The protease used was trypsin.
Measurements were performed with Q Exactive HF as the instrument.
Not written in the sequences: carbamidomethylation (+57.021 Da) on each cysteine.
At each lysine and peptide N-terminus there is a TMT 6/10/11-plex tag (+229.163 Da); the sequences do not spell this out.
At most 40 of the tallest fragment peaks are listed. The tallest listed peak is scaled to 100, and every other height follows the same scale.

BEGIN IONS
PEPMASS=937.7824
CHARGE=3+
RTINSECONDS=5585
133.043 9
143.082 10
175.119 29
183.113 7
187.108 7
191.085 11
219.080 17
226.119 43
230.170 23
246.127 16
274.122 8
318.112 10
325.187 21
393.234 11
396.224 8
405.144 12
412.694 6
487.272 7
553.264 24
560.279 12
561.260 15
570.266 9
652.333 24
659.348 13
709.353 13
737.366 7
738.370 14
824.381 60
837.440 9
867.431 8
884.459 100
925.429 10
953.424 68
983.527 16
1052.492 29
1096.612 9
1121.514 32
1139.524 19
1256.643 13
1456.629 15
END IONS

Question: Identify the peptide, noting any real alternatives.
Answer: YCVGDEVSMADVCLVPQVANAER [99%]

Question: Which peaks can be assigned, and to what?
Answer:
m/z 133.043: Imm-C(cam)
m/z 175.119: y1+
m/z 187.108: internal VS
m/z 191.085: internal SM-CO
m/z 219.080: internal SM
m/z 226.119: internal PQ
m/z 230.170: tag ion
m/z 246.127: internal CL-CO
m/z 274.122: internal CL
m/z 318.112: internal MAD
m/z 325.187: internal VPQ
m/z 393.234: b1+
m/z 396.224: internal PQVA
m/z 405.144: internal SMAD
m/z 553.264: b2+
m/z 560.279: y5+
m/z 652.333: b3+
m/z 659.348: y6+
m/z 709.353: b4+
m/z 824.381: b5+
m/z 867.431: y8-NH3+
m/z 884.459: y8+
m/z 925.429: a6+
m/z 953.424: b6+
m/z 983.527: y9+
m/z 1052.492: b7+
m/z 1096.612: y10+
m/z 1121.514: b8-H2O+
m/z 1139.524: b8+
m/z 1256.643: y11+
m/z 1456.629: b11+

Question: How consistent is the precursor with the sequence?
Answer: The calculated m/z is 937.7820, so the error is +0.5 ppm.